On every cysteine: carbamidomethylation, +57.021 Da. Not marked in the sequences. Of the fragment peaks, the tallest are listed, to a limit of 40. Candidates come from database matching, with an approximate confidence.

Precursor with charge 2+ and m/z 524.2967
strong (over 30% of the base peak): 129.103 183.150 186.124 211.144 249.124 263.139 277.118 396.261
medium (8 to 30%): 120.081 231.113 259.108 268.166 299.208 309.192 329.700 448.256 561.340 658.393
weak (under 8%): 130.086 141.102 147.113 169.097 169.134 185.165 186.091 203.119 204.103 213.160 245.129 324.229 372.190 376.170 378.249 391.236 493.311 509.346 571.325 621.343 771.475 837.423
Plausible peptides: {"EFLPIGKPF": "very strong, 99%"}
Modifications: none; Mass error: -1.2 ppm; Bond coverage: 6 of 8; Specificity: one end was not made by the enzyme; Order taken from the database: E1-F2, P8-F9
Ion assignments: imm. F = 120.081; int(LP-CO) = 183.150; int(GK) = 186.124; int(LP) = 211.144; y2-H2O = 245.129; a2 = 249.124; b2-H2O = 259.108; y2 = 263.139; int(PIG) = 268.166; b2 = 277.118; int(IGK) = 299.208; int(LPI) = 324.229; y6(2+) = 329.700; b3-H2O = 372.190; y3 = 391.236; int(PIGK) = 396.261; y4 = 448.256; int(PIGKP) = 493.311; y5 = 561.340; y6 = 658.393; y7 = 771.475

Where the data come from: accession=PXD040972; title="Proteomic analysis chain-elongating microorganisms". Recorded for this sample: organism: Clostridium kluyveri-dominated enrichment culture; material: cell pellet; medium: mineral medium. Proteins were proteolysed with trypsin. MS instrument: Q Exactive | fragmentation: HCD.